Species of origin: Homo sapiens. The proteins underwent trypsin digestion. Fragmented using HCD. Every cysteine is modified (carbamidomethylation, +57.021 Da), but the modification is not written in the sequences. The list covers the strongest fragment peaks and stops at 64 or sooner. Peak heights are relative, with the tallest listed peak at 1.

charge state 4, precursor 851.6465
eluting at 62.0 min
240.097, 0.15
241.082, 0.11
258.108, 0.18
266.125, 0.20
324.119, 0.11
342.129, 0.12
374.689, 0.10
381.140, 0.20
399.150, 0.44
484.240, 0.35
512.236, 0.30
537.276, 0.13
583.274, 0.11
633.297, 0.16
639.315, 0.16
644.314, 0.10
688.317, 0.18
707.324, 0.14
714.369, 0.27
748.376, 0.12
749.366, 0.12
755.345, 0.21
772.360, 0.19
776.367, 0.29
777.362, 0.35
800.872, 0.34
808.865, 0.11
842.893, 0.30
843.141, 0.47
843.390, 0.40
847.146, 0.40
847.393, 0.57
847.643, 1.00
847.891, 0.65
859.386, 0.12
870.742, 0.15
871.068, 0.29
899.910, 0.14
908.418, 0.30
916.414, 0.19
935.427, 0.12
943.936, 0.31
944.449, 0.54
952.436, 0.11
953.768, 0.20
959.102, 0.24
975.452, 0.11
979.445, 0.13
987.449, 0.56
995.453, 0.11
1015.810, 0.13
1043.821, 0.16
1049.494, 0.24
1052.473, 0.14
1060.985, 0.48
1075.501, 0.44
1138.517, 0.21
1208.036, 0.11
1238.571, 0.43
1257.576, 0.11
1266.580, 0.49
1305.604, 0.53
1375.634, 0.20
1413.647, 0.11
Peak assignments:
mz,ion
714.37,y6
944.45,y8 +TE
1075.50,y9 +M
1238.57,y10 +Y
1375.63,y11 +H
688.32,y11(2+)
772.36,y13(2+) +PA
800.87,y14(2+) +G
908.42,y16(2+) +NT
943.94,y17(2+) +A
987.45,y18(2+) +S
1060.99,y19(2+) +F
1305.60,y23(2+)
870.74,y23(3+)
935.43,y25(3+) +GH
959.10,y26(3+) +A
1015.81,y28(3+) +GI
1049.49,y29(3+) +T
258.11,b2 +QE
979.45,b19(2+)
916.41,b26(3+)
899.91,y16-NH3(2+)
1052.47,y19-NH3(2+)
240.10,b2-H2O
241.08,b2-NH3
342.13,b3-NH3
399.15,b4-NH3
512.24,b5-NH3
583.27,b6-NH3
639.32,b7-H2O
776.37,b8-H2O
777.36,b8-NH3
975.45,b10-NH3
1138.52,b11-NH3
1266.58,b12-NH3
633.30,b12-H2O(2+)
1413.65,b13-NH3
707.32,b13-NH3(2+)
842.89,b16-H2O(2+)
843.39,b16-NH3(2+)
847.15,prec-H2O(4+)
847.39,prec-NH3(4+)
266.13,int. AGH
847.64,prec-NH3(4+) 13C
847.89,prec-NH3(4+) 13C2
Rank 1: QETGIAGHPTYQFSANTGPAHYMTEGHLTMR [99%]
Molecular formula: C147H219N43O47S2; Monoisotopic mass: 3402.5510 Da; Error: +1.7 ppm; Intensity explained: 80%; From protein: Dual specificity tyrosine-phosphorylation-regulated kinase 1A (DYRK1A, Q13627); Taxon: Homo sapiens; Observed mass: 3402.557 Da; Residues the ladder does not order: Q1-E2, G4-I5, G7-H8, P9-Q12, N16-T17, T24-E25, H27-R31